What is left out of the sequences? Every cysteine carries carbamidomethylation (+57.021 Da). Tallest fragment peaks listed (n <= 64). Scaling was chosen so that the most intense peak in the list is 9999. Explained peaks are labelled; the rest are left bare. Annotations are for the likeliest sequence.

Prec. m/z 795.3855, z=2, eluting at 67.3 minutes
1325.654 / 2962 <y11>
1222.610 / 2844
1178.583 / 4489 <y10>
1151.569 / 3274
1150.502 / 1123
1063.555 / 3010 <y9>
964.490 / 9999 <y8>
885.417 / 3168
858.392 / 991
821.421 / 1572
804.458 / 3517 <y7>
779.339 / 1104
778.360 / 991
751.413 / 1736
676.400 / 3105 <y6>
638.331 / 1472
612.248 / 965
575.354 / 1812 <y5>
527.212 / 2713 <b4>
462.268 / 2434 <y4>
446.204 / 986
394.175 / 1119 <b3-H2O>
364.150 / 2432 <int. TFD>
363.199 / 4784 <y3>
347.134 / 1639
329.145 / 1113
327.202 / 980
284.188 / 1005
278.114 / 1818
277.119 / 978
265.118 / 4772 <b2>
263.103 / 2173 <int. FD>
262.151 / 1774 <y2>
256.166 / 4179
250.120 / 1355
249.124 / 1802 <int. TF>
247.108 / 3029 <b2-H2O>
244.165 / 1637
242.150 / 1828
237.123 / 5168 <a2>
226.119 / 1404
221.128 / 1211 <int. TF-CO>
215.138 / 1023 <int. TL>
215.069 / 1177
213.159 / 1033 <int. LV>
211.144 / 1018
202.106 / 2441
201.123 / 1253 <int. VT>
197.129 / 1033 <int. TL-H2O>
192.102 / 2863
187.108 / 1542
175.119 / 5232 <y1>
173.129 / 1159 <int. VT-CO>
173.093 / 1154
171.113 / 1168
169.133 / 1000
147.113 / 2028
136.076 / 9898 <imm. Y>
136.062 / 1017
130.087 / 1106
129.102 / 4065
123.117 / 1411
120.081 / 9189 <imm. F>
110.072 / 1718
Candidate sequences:
* YTFDVCQTLVTSR | 0.99
Mods: only the fixed ones | Chemical formula: C69H108N18O23S | Precursor error: +0.6 ppm | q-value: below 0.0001 | From protein: Uncharacterized protein (Esi_0289_0008, D7FV53) | Protein positions: 203-215 | Residues whose order the peaks leave open: Y1-T2

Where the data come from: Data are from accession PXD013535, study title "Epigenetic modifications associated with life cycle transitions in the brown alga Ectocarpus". Sampled organism(s): Ectocarpus siliculosus. Sample details: strain: Ec32; material: histones from isolated nuclei; extract: acid-extracted histones, SDS-PAGE gel band, protease digest. The protease used was trypsin. Spectra from Q Exactive HF-X, fragmentation method HCD.